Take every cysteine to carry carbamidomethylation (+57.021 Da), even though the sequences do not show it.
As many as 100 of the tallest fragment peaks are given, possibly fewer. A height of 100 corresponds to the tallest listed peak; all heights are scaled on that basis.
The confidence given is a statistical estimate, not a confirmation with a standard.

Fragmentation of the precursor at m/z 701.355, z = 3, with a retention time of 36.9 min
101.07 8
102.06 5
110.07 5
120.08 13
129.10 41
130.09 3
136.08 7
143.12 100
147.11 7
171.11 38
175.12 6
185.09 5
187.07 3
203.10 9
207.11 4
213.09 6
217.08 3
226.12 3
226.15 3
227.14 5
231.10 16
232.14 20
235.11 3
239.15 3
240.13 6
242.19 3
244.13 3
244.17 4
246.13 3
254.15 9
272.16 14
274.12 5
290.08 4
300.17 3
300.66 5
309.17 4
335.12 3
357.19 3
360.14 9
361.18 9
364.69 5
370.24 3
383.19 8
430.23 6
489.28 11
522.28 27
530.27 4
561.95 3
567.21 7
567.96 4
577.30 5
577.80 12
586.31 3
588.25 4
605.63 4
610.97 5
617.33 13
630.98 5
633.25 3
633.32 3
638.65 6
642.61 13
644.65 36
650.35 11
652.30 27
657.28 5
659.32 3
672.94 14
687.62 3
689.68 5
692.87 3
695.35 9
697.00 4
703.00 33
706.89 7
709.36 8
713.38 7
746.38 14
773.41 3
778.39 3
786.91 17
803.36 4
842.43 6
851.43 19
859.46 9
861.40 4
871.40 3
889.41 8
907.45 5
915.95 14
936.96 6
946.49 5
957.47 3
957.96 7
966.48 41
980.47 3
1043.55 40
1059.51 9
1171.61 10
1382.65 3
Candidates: {"GITEECLKQPSLEQKEGR": "very high, 99%"}
Modifications: only the fixed ones; Formula: C87H148N26O32S; Monoisotopic mass: 2101.0474 Da; Explained intensity: 68%; Species: Homo sapiens; Order not shown by the fragments: G1-I2
Peak assignments:
- 143.12: a2
- 966.48: y16(2+)
- 1043.55: y9
- 171.11: b2
- 644.65: y16(3+)
- 522.28: y9(2+)
- 232.14: y2
- 851.43: y14(2+)
- 786.91: y13(2+)
- 231.10: int TE
- 746.38: y6
- 915.95: y15(2+)
- 272.16: b3
- 617.33: y5
- 577.80: y10-17(2+)
- 489.28: y4
- 650.35: y11(2+)
- 1171.61: y10
- 361.18: y3
- 1059.51: b9
- 254.15: b3-18
- 203.10: int TE-28
- 695.35: parent-18(3+)
- 859.46: y7
- 360.14: int TEE
- 101.07: Imm-Q
- 383.19: b4-18
- 957.96: y16-17(2+)
- 706.89: y12(2+)
- 175.12: y1
- 842.43: y7-17
- 430.23: y7(2+)
- 213.09: int TE-18
- 274.12: int CL
- 907.45: y15-17(2+)
- 610.97: y15(3+)
- 946.49: y8
- 185.09: int PS
- 364.69: y6-18(2+)
- 300.66: y5-17(2+)
- 102.06: Imm-E
- 577.30: y10-18(2+)
- 309.17: y5(2+)
- 803.36: b7
- 244.17: a3
- 530.27: int CLKQ
- 290.08: int EC
- 957.47: y16-18(2+)
- 586.31: y10(2+)
- 242.19: int LK
- 778.39: y13-17(2+)
- 246.13: int CL-28
- 370.24: int LKQ
- 187.07: int EG
- 300.17: y5-18(2+)
- 226.12: int QP

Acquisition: Sampled organism(s): Homo sapiens. Experimental condition: method: strong cation exchange fractionation; extract: strong cation exchange peptide fraction; fraction: SCX fraction 5. Enzyme: trypsin. The fragmentation method was HCD.